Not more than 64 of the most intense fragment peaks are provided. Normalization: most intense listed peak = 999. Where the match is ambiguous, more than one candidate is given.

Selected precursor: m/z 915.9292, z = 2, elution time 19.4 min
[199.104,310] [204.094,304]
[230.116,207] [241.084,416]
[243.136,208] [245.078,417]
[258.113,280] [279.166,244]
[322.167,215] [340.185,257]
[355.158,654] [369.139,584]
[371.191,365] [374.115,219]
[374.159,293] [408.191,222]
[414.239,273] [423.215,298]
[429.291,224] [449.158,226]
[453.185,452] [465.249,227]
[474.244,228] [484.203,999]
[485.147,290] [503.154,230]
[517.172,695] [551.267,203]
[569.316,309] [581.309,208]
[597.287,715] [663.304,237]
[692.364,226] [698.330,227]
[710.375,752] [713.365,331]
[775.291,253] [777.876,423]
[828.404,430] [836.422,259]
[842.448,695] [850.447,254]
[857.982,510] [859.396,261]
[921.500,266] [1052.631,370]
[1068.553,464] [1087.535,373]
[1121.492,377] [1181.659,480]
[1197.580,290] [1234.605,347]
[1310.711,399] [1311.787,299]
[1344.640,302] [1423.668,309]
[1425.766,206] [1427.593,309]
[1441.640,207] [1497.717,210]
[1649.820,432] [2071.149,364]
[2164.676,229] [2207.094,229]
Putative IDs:
1. LPEQEIKTLEEDEEE: moderate, 80%
2. PEQEIKTLEEDEEEL: very low, 20%
Another sequence also explains some of the peaks.
Observed mass: 1829.844 Da
Peak annotations for the leading candidate: 1121.492 = y9, 1234.605 = y10, 859.396 = y14^2+, 340.185 = b3, 597.287 = b5, 710.375 = b6, 1052.631 = b9, 1181.659 = b10, 1310.711 = b11, 1425.766 = b12, 713.365 = b12^2+, 777.876 = b13^2+, 503.154 = y4-H2O, 322.167 = b3-H2O, 692.364 = b6-H2O, 921.500 = b8-H2O, 371.191 = internal QEI, 484.203 = internal PEQE

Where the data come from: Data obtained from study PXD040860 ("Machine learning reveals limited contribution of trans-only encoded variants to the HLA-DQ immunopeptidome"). In terms of species, the sample is from Homo sapiens. Sample details: run type: fraction series; strain: IHW09093; material: HLA-homozygous B lymphoblastoid cells; medium: RPMI with 15% fetal bovine serum and sodium pyruvate; extract: HLA-DQ-bound peptides (SPVL3 antibody affinity eluate); fraction: RP-HPLC fraction 21. Digestion enzyme: none used. The mass spectrometer was TripleTOF 5600.